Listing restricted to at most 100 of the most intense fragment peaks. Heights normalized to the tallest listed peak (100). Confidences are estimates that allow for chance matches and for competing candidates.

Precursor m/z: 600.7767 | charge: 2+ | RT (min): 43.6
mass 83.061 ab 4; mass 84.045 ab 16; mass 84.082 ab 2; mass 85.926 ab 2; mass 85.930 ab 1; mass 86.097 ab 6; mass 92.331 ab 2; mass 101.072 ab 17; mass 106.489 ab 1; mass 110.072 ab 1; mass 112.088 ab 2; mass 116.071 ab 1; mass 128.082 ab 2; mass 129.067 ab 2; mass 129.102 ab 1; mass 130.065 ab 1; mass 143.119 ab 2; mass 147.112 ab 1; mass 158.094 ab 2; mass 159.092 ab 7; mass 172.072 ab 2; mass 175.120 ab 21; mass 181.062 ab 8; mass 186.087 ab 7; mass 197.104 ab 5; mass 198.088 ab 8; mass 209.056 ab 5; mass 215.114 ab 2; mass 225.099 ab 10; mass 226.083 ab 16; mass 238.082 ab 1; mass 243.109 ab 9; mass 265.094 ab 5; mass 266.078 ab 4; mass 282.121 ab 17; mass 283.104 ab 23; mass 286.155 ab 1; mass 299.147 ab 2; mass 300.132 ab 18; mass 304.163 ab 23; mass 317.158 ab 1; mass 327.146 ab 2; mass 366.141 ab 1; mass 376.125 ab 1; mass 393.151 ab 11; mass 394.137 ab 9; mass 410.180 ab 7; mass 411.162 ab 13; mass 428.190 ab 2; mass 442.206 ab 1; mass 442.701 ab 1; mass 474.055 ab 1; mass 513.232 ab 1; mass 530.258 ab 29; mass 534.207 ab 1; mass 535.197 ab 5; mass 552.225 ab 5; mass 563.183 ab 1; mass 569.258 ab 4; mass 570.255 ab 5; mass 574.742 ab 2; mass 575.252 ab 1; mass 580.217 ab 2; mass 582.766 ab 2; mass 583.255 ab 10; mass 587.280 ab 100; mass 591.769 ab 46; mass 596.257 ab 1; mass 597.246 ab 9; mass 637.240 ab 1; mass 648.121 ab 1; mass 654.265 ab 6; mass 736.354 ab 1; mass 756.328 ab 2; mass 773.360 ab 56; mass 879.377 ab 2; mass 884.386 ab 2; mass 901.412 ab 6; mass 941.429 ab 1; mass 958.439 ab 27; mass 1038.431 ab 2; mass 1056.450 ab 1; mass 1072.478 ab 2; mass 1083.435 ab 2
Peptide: QNGQWGPEER, probability 0.99
Elemental formula: C50H73N17O18
Mass error: +5.7 ppm
Cleavages seen: 8 of 9
Protein: Galectin-9 (Lgals9, O08573)
Taxon: Mus musculus
Neutral mass: 1199.539 Da
Assigned peaks: 84.045 (imm E-H2O) | 101.072 (a1+) | 112.088 (imm R-NH3) | 158.094 (y1-NH3+) | 159.092 (imm W) | 172.072 (int NG) | 175.120 (y1+) | 186.087 (int GQ) | 215.114 (a2+) | 225.099 (b2-H2O+) | 226.083 (b2-NH3+) | 243.109 (b2+) | 282.121 (b3-H2O+) | 283.104 (b3-NH3+) | 286.155 (y2-H2O+) | 300.132 (b3+) | 304.163 (y2+) | 410.180 (b4-H2O+) | 411.162 (b4-NH3+) | 428.190 (b4+) | 442.206 (y7-H2O++) | 442.701 (y7-NH3++) | 513.232 (y4-NH3+) | 530.258 (y4+) | 570.255 (y5-NH3+) | 587.280 (y5+) | 591.769 (p-H2O++) | 596.257 (b5-H2O+) | 597.246 (b5-NH3+) | 654.265 (b6-NH3+) | 756.328 (y6-NH3+) | 773.360 (y6+) | 879.377 (b8-H2O+) | 884.386 (y7-NH3+) | 901.412 (y7+) | 958.439 (y8+) | 1072.478 (y9+)

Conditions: The sample was sourced from Mus musculus. Conditions of this sample: strain: EL4; tumor type: T cell lymphoma; extract: membrane-enriched fraction. Cleaved with trypsin. Spectra were recorded on Q Exactive using HCD fragmentation.